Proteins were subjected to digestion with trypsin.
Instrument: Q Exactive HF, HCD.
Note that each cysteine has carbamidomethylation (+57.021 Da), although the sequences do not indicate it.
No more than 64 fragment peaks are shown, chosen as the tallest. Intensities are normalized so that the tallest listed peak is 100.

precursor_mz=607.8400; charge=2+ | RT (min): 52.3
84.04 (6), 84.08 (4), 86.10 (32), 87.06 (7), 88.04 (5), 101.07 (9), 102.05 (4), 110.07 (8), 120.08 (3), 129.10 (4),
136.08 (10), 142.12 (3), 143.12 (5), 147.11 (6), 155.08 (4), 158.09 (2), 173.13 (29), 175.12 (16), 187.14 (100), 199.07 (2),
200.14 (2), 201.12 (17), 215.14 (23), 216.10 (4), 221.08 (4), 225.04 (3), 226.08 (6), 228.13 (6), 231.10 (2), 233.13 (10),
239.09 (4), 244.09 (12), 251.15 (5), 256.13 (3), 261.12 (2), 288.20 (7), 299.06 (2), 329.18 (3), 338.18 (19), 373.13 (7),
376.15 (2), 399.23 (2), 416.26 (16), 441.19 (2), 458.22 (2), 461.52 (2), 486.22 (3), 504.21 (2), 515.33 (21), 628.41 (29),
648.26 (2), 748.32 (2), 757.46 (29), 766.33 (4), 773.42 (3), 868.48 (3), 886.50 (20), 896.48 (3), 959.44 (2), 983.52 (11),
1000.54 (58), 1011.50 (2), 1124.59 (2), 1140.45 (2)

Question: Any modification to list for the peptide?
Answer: Negative.

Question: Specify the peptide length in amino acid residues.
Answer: Its length is 10 residues.

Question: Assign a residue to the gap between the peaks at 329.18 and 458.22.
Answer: A gap of 129.04 fits glutamate (E), residue mass 129.04.

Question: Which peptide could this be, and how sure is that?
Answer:
  TLNEELVQLR	99%

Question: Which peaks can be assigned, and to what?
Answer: a2+ at 187.14, y8+ at 1000.54, imm L/I at 86.10, y6+ at 757.46, y5+ at 628.41, b2+ at 215.14, y4+ at 515.33, y7+ at 886.50, y3+ at 416.26, y1+ at 175.12, int(NE) at 244.09, y8-NH3+ at 983.52, imm Q at 101.07, y2+ at 288.20, int(NEE) at 373.13, imm N at 87.06, int(NE-H2O) at 226.08, imm E-H2O at 84.04, int(LN) at 228.13, int(NE-CO) at 216.10, imm E at 102.05, b3+ at 329.18, int(LNEE) at 486.22, y7-H2O+ at 868.48, b4-NH3+ at 441.19, y3-NH3+ at 399.23, b4+ at 458.22, int(LN-CO) at 200.14, y1-NH3+ at 158.09

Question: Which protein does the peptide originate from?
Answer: Uncharacterized protein, isoform D (Dmel\CG18304, M9PCE3), residues 837 to 846.

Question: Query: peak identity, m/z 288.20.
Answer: m/z 288.20, ion y2+, the last 2 residues (LR), charge 1+.

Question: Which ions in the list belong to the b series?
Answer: b2, b3 and b4.